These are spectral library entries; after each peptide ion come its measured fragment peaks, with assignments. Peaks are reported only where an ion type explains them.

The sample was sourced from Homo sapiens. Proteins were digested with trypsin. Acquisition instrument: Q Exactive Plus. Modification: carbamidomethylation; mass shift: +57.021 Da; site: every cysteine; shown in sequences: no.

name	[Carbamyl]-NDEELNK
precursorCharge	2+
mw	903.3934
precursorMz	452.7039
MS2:
129.102:89 y1-H2O
147.112:38 y1
158.056:35 b1
217.083:9 int. DE-CO
228.134:6 int. LN
244.129:29 y2-NH3
245.076:27 int. DE
255.070:18 b2-H2O
261.155:100 y2
273.081:14 b2
374.119:28 int. DEE
374.240:51 y3
385.099:17 b3-NH3
485.271:47 y4-H2O
503.282:50 y4
614.309:14 y5-H2O
632.326:28 y5
747.346:49 y6
$$$$
Confidence: high

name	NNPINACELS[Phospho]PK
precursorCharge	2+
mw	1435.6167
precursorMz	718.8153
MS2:
129.102:22 y1-H2O
212.067:32 b2-NH3
229.093:38 b2
244.165:29 y2
309.118:25 b3-NH3
313.186:14 y3-H3PO4
325.185:26 int. NPI
326.145:20 b3
426.272:20 y4-H3PO4
555.784:29 y10-H3PO4++
604.771:15 y10++
786.380:35 y7-H3PO4
884.359:27 y7
900.423:100 y8-H3PO4
998.398:59 y8
1013.505:25 y9-H3PO4
1110.561:62 y10-H3PO4
1208.539:22 y10
$$$$
Confidence: very high

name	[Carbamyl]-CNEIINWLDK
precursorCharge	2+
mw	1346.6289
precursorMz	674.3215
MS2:
129.102:8 y1-H2O
133.043:56 Imm-C(cam)
147.112:9 y1
159.091:8 Imm-W
176.048:42 a1
204.043:67 b1
262.139:31 y2
301.058:13 b2-NH3
318.086:26 b2
341.218:9 int. IIN
357.174:24 int. NEI
375.221:38 y3
414.213:27 int. INW
447.125:50 b3
561.304:31 y4
788.427:100 y6
$$$$
Confidence: high

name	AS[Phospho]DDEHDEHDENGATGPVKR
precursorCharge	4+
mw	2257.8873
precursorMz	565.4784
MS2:
175.119:40 y1
250.171:52 y4++
278.681:52 y5++
303.214:20 y2
329.205:44 y6++
402.282:31 y3
499.334:75 y4
556.355:94 y5
572.290:20 y11++
657.403:100 y6
717.242:77 b13-H3PO4++
785.463:30 y8
899.502:19 y9
$$$$
Confidence: very high